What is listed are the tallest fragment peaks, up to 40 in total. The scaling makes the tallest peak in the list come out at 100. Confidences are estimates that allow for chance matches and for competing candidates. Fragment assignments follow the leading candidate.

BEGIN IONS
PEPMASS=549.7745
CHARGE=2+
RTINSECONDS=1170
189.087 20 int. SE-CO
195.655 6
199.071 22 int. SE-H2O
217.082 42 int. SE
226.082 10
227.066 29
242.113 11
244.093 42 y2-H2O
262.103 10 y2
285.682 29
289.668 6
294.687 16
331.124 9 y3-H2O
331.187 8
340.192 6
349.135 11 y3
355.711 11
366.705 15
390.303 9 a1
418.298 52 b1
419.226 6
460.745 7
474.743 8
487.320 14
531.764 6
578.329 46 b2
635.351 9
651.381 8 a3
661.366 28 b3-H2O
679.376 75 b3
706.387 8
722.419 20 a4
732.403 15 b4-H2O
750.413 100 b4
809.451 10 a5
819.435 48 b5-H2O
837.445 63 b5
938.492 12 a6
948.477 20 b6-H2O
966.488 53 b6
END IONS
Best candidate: [TMTpro]-IC[Carbamidomethyl]TASEN
Probability correct: 0.99
Mods: a TMTpro tag on the N-terminus and carbamidomethylation on C2
Monoisotopic mass: 1097.5348 Da
Matched intensity: 78%
Backbone bonds with an ion: 6 of 6
Protein: Neuronal membrane glycoprotein M6-a (Gpm6a, P35802)
Residues: 191-197
Precursor neutral mass: 1097.534 Da
Termini: one end was not made by the enzyme

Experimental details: Organism: Mus musculus. Conditions of this sample: extract: streptavidin-enriched biotinylated proteins; fraction: fraction 1. Protease: trypsin. Dissociation method: HCD.